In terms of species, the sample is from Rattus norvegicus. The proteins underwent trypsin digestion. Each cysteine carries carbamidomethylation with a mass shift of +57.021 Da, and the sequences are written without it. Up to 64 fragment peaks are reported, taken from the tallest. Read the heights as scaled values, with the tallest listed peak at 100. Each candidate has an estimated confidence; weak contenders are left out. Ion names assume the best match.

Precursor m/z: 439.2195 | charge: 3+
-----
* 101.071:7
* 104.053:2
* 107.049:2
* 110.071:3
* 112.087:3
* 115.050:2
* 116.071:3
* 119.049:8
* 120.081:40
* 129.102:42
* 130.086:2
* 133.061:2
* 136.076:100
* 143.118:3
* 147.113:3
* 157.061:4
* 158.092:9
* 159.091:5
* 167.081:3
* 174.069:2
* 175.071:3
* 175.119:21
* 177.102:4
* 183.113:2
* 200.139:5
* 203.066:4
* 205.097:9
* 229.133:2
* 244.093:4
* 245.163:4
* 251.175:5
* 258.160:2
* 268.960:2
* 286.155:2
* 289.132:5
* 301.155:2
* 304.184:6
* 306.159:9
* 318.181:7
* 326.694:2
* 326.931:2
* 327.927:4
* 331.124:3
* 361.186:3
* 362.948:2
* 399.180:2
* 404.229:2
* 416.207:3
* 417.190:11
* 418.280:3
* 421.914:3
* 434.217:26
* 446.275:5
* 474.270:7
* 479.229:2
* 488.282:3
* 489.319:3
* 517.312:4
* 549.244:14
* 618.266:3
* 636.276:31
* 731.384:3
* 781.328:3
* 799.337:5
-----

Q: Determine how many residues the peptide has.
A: 11 residues.

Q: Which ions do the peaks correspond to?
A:
* 175.12 = y1
* 306.16 = y2
* 434.22 = y3
* 549.24 = y4
* 636.28 = y5
* 799.34 = y6
* 200.14 = b2
* 404.23 = b4
* 517.31 = b5
* 158.09 = y1-NH3
* 289.13 = y2-NH3
* 416.21 = y3-H2O
* 417.19 = y3-NH3
* 618.27 = y5-H2O
* 781.33 = y6-H2O
* 183.11 = b2-NH3
* 489.32 = a5
* 175.07 = int. SD-CO
* 177.10 = int. FG-CO
* 203.07 = int. SD
* 205.10 = int. FG
* 244.09 = int. DQ
* 318.18 = int. FGL
* 331.12 = int. SDQ
* 446.28 = int. KFGL
* 101.07 = imm Q
* 104.05 = imm M
* 112.09 = imm R-NH3
* 120.08 = imm F
* 136.08 = imm Y

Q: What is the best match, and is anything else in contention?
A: AKFGLYSDQMR
Estimated probability: 98%
Next best: n/a

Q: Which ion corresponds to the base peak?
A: Ion imm Y is the peak at m/z 136.076: the immonium ion of tyrosine.

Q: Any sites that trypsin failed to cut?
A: 1 skipped, after K2.